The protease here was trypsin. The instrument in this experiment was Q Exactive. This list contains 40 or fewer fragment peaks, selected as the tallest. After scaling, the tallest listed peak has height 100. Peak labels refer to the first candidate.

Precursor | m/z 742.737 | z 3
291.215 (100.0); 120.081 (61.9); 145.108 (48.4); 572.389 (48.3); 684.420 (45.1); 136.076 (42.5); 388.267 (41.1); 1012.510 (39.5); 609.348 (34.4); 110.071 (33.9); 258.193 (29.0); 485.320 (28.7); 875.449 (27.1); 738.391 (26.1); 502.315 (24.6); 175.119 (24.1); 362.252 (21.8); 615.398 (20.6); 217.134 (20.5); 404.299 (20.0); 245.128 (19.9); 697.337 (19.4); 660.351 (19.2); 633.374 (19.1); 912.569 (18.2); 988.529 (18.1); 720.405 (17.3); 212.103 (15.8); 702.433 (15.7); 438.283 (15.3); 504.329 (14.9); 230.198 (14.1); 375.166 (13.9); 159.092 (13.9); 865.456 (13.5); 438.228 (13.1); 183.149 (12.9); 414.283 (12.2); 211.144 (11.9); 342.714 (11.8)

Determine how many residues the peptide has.
Residue count: 16.

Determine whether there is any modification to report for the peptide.
Yes, as follows: an iTRAQ 4-plex tag on the N-terminus and an iTRAQ 4-plex tag on K16.

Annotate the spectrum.
- 291.215: y1 +K[iTRAQ4plex]
- 438.283: y2 +F
- 609.348: y4 +GN
- 738.391: y5 +E
- 875.449: y6 +H
- 438.228: y6^2
- 988.529: y7 +L
- 258.193: b1 +[iTRAQ4plex]-I
- 504.329: b3 +FV
- 633.374: b4 +E
- 720.405: b5 +S
- 1012.510: b7 +YE
- 865.456: b6-H2O
- 230.198: a1
- 110.071: imm H
- 120.081: imm F
- 136.076: imm Y
- 145.108: intact tag

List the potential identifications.
[iTRAQ4plex]-IFVESYELILHEGNFK[iTRAQ4plex] (high)

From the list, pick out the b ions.
b1, b3, b4, b5 and b7.

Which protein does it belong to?
Mucin-2 (Muc5b, E9Q5I3), residues 962 to 977.